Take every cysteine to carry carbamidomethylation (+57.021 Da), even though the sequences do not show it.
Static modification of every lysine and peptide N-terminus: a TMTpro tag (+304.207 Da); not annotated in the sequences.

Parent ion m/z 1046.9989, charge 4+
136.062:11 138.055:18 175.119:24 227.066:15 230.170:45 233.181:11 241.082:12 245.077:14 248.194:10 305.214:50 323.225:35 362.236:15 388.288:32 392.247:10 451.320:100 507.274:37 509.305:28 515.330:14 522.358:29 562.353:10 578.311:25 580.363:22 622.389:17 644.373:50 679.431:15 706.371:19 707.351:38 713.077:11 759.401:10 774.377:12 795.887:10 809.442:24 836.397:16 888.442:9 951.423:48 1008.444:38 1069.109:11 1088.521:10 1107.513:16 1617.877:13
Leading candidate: SDAEEDGVTGS(+79.97)QDEEDSKPKAEEDEILNR 65%; else SDAEEDGVT(+79.97)GSQDEEDSKPKAEEDEILNR 25%; else SDAEEDGVTGSQDEEDS(+79.97)KPKAEEDEILNR 5%
Protein: Calnexin (Canx, P35564)
Protein positions: 553-581
Species: Mus musculus
Neutral mass: 4183.966 Da
Peaks accounted for for the leading candidate:
y1 175.119
ED-H2O internal 227.066
ED internal 245.077
whole tag 305.214
b1 392.247
b2 507.274
y4 515.330
b3 578.311
y5 644.373
b4 707.351
y13+++ 713.077
y6 759.401
y11++ 809.442
b5 836.397
y7 888.442
b6 951.423
b7 1008.444
y13++ 1069.109
y9 1088.521
b8 1107.513
y11 1617.877

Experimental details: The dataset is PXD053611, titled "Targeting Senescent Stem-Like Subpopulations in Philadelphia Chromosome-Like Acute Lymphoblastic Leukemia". The sample under study is from Mus musculus. The enzyme used for digestion was trypsin. The instrument was Q Exactive HF, and the fragmentation method was HCD.